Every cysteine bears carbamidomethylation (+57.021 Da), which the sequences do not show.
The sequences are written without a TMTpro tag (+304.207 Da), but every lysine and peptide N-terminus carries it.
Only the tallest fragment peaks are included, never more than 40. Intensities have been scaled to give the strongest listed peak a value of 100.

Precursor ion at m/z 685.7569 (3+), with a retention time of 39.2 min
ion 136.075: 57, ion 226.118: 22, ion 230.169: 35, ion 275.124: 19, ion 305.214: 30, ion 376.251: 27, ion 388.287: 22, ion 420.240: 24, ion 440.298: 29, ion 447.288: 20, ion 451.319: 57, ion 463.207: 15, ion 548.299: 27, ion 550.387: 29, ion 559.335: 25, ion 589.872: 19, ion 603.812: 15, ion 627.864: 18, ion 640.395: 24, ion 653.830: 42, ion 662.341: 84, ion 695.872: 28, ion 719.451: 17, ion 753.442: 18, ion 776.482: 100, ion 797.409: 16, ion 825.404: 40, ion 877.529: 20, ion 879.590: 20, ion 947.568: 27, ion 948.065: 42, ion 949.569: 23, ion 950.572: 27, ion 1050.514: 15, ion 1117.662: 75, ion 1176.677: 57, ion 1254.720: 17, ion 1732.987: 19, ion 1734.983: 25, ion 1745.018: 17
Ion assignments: y1 +K = 451.32; y2 +V = 550.39; y4 +PE = 776.48; y5 +T = 877.53; y8 +PTT = 1176.68; b1 +A = 376.25; b2 +A = 447.29; b3 +K = 879.59; b3^2 = 440.30; b6^2 +PTT = 589.87; b7^2 +T = 640.40; b9^2 +PE = 753.44; tag ion = 305.21
Sequence: AAKPTTTPEVK
Posterior probability: 99%
Could also be: none
Modified residues: only the fixed ones; Molecular formula: C74[13C]21H162N16[15N]6O26; Theoretical neutral mass: 2054.2557 Da; Explained intensity: 36%; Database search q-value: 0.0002; Residues the ladder does not order: P4-T6, P8-E9

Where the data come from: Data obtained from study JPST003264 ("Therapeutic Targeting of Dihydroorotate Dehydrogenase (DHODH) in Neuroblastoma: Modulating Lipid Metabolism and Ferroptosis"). This sample is of Homo sapiens origin. The sample: strain: SK-N-BE(2)C; material: cells; medium: DMEM with 10% fetal bovine serum; mixed conditions: Regorafenib vs DMSO vehicle, DHODH shRNA knockdown vs LacZ control; fraction: fraction 7. The peptides come from proteins digested with trypsin. The instrument in this experiment was Orbitrap Fusion Lumos; ions were fragmented by HCD.